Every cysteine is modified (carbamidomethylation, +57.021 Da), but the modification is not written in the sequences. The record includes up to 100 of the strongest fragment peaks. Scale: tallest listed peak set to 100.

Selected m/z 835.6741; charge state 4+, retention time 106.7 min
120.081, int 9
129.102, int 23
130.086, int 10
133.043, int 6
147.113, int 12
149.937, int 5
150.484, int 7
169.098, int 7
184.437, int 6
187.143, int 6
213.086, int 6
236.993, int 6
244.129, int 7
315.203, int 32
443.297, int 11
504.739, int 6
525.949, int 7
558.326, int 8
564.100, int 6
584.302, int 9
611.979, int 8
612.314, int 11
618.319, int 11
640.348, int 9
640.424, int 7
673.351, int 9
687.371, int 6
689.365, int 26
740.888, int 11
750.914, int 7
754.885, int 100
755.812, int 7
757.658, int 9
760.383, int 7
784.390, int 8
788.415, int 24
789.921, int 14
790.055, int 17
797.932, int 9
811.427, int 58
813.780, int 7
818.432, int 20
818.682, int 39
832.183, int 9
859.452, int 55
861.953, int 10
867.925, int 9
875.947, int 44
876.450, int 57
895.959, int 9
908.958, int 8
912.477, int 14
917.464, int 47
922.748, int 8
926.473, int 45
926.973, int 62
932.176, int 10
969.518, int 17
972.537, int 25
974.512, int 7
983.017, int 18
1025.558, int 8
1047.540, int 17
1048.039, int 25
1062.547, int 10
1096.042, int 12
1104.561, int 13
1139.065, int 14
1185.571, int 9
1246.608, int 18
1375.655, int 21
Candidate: unknown
Precursor neutral mass: 3338.667 Da

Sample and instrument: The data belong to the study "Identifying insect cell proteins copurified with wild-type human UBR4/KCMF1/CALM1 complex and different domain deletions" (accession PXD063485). Taxon: Trichoplusia ni. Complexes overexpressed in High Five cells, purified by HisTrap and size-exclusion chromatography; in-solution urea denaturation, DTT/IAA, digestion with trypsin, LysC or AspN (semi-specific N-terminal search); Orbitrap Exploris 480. Sample details: strain: High Five cells; material: purified recombinant human UBR4/KCMF1/CALM1 complex with copurified insect proteins; extract: HisTrap affinity and size-exclusion purification. Protease: trypsin. Acquired on Orbitrap Exploris 480 with HCD.